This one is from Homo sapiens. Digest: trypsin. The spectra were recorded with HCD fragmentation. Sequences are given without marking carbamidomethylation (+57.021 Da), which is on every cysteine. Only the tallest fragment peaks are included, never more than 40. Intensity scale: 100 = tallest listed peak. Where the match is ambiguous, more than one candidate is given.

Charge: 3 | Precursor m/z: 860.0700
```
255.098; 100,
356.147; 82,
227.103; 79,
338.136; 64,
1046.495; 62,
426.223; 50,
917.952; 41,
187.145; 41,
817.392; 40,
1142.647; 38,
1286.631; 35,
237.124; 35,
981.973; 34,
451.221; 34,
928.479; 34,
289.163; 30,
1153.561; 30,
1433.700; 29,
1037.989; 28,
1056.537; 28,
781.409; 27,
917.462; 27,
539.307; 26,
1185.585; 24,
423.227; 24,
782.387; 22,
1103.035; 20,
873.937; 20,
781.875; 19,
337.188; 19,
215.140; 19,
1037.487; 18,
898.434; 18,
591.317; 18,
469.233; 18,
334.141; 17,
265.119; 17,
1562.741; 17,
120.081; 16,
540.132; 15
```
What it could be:
1. (ac)-TETIEESLAEFTEQFNQLHNR (0.90)
Modified residues: acetylation on the N-terminus
Chemical formula: C111H168N30O41
Calculated monoisotopic mass: 2577.1983 Da
Precursor mass error: -3.9 ppm
Intensity explained: 64%
From protein: Cyclin-dependent kinase 18 (CDK18, Q07002)
Residues: 20-40
Organism: Homo sapiens
Measured neutral mass: 2577.188 Da
Residues whose order the peaks leave open: T1-E2, E6-S7, N16-Q17, N20-R21
Fragment annotation: 255.098 [b2-H2O], 356.147 [b3-H2O], 1046.495 [y17++], 426.223 [y3], 187.145 [int. TI-CO], 817.392 [y13++], 1286.631 [y10], 981.973 [y16++], 928.479 [y7], 289.163 [y2], 1153.561 [y19++], 1433.700 [y11], 1037.989 [y17-NH3++], 1056.537 [y8], 781.409 [y6], 539.307 [y4], 1185.585 [y9], 1103.035 [y18++], 873.937 [y14++], 781.875 [y12++], 215.140 [int. TI], 1037.487 [y17-H2O++], 469.233 [b4-H2O], 1562.741 [y12], 120.081 [imm F]